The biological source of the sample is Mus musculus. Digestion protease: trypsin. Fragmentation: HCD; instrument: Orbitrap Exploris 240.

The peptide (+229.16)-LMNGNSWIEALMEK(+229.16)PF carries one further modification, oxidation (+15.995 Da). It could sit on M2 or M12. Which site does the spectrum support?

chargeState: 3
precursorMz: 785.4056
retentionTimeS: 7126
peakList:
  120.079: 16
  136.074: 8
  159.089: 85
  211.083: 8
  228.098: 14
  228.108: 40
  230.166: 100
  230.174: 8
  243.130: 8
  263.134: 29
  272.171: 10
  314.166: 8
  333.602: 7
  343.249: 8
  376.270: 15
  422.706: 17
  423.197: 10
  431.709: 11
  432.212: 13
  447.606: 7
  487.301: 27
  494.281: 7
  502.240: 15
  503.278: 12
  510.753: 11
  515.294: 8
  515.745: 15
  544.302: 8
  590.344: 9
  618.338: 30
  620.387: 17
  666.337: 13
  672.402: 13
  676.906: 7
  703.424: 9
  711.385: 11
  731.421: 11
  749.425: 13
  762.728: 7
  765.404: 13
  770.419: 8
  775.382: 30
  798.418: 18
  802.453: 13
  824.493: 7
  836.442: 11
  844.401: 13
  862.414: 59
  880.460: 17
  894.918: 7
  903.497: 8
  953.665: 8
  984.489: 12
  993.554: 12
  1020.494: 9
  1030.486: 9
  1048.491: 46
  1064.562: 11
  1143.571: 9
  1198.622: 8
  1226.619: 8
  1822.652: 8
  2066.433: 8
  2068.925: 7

The position is M2, as in (+229.16)-LM(+15.99)NGNSWIEALMEK(+229.16)PF. What is seen for b5 at 775.382, b6 at 862.414 and b7 at 1048.491 fits M2 and does not fit M12.

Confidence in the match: high
Marked peaks: y2 at 263.134, y3 at 620.387, y4 at 749.425, y5 at 880.460, y6 at 993.554, b1 at 343.249, b5 at 775.382, b6 at 862.414, b7 at 1048.491, y4-H2O at 731.421, b5-CH4SO at 711.385, b6-CH4SO at 798.418, b6-H2O at 844.401, b7-CH4SO at 984.489, b7-H2O at 1030.486, b8-H2O at 1143.571, b9-CH4SO at 1226.619, a7 at 1020.494, int. IEA at 314.166, int. MEK(+229.16) at 618.338, F immonium at 120.079, W immonium at 159.089, tag ion at 230.166